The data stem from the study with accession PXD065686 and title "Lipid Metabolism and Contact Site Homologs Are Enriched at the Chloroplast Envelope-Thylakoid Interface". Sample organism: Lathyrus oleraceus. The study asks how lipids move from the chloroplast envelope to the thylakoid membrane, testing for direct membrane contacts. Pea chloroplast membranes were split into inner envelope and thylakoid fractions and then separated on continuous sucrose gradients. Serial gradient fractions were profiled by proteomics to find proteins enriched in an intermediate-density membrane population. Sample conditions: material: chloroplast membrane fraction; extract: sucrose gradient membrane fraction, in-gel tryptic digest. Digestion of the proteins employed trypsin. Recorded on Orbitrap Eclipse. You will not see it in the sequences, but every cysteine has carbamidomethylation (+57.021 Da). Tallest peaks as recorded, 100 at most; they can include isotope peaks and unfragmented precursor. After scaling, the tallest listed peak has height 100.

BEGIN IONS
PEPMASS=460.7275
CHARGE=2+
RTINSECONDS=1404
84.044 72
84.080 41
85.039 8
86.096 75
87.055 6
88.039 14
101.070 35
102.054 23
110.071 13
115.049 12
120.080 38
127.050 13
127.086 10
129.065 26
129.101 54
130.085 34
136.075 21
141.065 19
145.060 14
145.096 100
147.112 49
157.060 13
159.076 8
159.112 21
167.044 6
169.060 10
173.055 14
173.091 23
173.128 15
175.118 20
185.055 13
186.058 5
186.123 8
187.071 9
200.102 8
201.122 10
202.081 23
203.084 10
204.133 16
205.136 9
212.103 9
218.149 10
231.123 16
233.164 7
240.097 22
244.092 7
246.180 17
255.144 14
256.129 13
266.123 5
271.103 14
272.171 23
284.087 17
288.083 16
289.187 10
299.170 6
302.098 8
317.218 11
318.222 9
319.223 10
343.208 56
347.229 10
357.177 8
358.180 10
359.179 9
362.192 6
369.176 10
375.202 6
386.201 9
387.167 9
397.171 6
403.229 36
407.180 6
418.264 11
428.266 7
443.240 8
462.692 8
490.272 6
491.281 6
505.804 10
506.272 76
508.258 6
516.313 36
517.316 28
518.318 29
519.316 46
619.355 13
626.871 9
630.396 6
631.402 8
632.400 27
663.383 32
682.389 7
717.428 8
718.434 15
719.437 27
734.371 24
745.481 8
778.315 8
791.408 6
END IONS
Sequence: EGDLYAPR
How sure: near certain, 99%
Elemental formula: C40H61N11O14
Calculated monoisotopic mass: 919.4399 Da
Intensity explained: 28%
From protein: Translocation and assembly module TamB C-terminal domain-containing protein (KIW84_060839, A0A9D4W2I9)
Position in protein: 1048-1055
Protein's organism: Pisum sativum
Stretches of unproven order: none
Identified fragments: 506.272 is y4 | 86.096 is imm(L/I) | 84.044 is imm(E-18) | 343.208 is y3 | 734.371 is y6 | 272.171 is y2 | 102.054 is a1 | 136.075 is imm(Y) | 175.118 is y1 | 284.087 is b3-18 | 88.039 is imm(D) | 255.144 is y2-17 | 619.355 is y5 | 169.060 is b2-18 | 359.179 is y6-17(2+) | 187.071 is b2 | 159.076 is a2 | 302.098 is b3 | 791.408 is y7 | 397.171 is b4-18
Likely also present: TADGDEGGKHQLITATVK [z=4] - 147.112 is y1 | 173.091 is b2 | 246.180 is y2 | 347.229 is y3 | 418.264 is y4 | 519.316 is y5 | 632.400 is y6 | 745.481 is y7